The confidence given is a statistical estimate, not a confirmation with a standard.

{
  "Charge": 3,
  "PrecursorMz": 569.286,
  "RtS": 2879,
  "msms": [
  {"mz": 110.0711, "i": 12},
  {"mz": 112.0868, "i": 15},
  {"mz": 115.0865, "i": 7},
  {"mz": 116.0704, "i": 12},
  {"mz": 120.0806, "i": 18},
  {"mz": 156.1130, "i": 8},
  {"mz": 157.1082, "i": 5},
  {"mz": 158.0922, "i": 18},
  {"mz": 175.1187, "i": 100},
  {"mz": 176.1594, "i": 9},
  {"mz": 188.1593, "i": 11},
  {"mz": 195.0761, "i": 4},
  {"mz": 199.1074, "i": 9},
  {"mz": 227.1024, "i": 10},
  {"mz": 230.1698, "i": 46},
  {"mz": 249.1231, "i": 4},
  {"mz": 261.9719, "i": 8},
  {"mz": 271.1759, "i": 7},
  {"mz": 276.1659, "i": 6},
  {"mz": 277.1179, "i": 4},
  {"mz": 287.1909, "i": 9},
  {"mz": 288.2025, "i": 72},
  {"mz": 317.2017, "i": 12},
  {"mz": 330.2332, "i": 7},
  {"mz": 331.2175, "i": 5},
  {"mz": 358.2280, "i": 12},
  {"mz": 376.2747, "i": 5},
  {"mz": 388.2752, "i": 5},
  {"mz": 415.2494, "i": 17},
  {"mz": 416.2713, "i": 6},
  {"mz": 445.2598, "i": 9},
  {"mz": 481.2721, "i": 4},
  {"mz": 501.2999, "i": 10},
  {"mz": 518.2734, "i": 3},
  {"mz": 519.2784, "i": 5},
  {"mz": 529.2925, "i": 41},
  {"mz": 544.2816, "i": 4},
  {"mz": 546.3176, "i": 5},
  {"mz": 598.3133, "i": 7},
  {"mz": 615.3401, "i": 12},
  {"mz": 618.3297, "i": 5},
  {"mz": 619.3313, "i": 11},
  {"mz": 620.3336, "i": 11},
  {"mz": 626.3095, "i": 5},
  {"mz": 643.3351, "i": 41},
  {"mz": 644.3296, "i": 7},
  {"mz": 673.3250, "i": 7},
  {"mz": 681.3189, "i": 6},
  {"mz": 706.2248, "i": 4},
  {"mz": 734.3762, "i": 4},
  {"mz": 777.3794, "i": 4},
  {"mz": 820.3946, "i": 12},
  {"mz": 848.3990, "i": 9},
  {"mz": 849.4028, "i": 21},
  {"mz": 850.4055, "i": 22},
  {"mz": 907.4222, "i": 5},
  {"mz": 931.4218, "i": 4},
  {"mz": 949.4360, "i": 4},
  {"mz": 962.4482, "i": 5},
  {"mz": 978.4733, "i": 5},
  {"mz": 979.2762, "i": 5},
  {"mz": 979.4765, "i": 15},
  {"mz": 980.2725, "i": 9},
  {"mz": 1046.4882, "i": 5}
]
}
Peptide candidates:
- (+229.16)-GAGNNPEFEETRR (99%)
Modifications: a TMT 6/10/11-plex tag on the N-terminus
Cleavages seen: 7 of 12
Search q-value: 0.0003
Taxon: Homo sapiens
Measured neutral mass: 1704.836 Da
Order taken from the database: P6-T11
Matched peaks: y1 175.1187, whole tag 230.1698, b4 529.2925, b5 643.3351, y1-NH3 158.0922, imm(F) 120.0806, b3 415.2494, imm(R-NH3) 112.0868, b2 358.2280, a5 615.3401, y6-NH3 820.3946, a4 501.2999, b1 287.1909, y5-NH3 673.3250, a2 330.2332, b5-NH3 626.3095, y1-H2O 157.1082, y2 331.2175, y8-NH3 1046.4882, y4-NH3 544.2816, y7-NH3 949.4360

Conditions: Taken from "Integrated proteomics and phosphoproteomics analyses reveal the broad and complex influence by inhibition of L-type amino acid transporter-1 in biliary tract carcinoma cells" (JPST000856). Sample origin: Homo sapiens. Recorded for this sample: strain: KKU-100; material: biliary tract cancer cells; extract: whole proteome. Digestion: trypsin. Data were collected on Q Exactive.